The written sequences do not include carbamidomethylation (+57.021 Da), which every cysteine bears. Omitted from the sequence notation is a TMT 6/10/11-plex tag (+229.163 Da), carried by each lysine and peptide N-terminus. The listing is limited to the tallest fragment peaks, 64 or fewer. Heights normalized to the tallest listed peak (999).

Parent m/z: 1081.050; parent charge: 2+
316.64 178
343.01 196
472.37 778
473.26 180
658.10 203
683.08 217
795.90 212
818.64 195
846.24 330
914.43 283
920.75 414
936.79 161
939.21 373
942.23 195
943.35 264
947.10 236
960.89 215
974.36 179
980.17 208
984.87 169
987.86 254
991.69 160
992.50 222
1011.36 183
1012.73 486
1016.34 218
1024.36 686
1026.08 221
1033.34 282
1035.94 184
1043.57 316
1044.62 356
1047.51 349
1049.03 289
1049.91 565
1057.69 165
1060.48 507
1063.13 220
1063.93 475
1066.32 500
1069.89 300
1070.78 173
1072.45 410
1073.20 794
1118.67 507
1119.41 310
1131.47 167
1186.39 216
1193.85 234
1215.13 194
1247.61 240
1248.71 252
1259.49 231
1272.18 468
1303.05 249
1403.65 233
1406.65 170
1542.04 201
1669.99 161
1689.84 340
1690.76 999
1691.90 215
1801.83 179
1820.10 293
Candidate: IEPNCAEAQNFLEQLR
Match confidence: 90%
Elemental formula: C90[13C]4H150N25[15N]O30S
Monoisotopic mass: 2160.0836 Da
Precursor neutral mass: 2160.085 Da
Order taken from the database: I1-E2, P3-A6, Q9-R16
Fragment ions:
316.64 178 none
343.01 196 none
472.37 778 b2
473.26 180 b2 isotope
658.10 203 none
683.08 217 none
795.90 212 none
818.64 195 none
846.24 330 none
914.43 283 b6
920.75 414 none
936.79 161 none
939.21 373 none
942.23 195 none
943.35 264 none
947.10 236 none
960.89 215 none
974.36 179 none
980.17 208 none
984.87 169 none
987.86 254 none
991.69 160 none
992.50 222 none
1011.36 183 none
1012.73 486 none
1016.34 218 none
1024.36 686 none
1026.08 221 none
1033.34 282 none
1035.94 184 none
1043.57 316 b7
1044.62 356 none
1047.51 349 y8
1049.03 289 none
1049.91 565 none
1057.69 165 none
1060.48 507 none
1063.13 220 none
1063.93 475 none
1066.32 500 none
1069.89 300 none
1070.78 173 none
1072.45 410 p-H2O 2+
1073.20 794 none
1118.67 507 y9
1119.41 310 none
1131.47 167 none
1186.39 216 none
1193.85 234 none
1215.13 194 none
1247.61 240 y10
1248.71 252 none
1259.49 231 none
1272.18 468 none
1303.05 249 none
1403.65 233 none
1406.65 170 none
1542.04 201 none
1669.99 161 none
1689.84 340 y14
1690.76 999 none
1691.90 215 none
1801.83 179 y15-NH3
1820.10 293 none

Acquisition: The sample originates from Paratrimastix pyriformis. Sample details: material: cells; tmt channels: differential centrifugation subcellular fractions (LOPIT). Protease used: trypsin. Mass spectrometer: Orbitrap Fusion. Fragmentation method: CID. Fragment masses are of low resolution, good to about 0.5 m/z.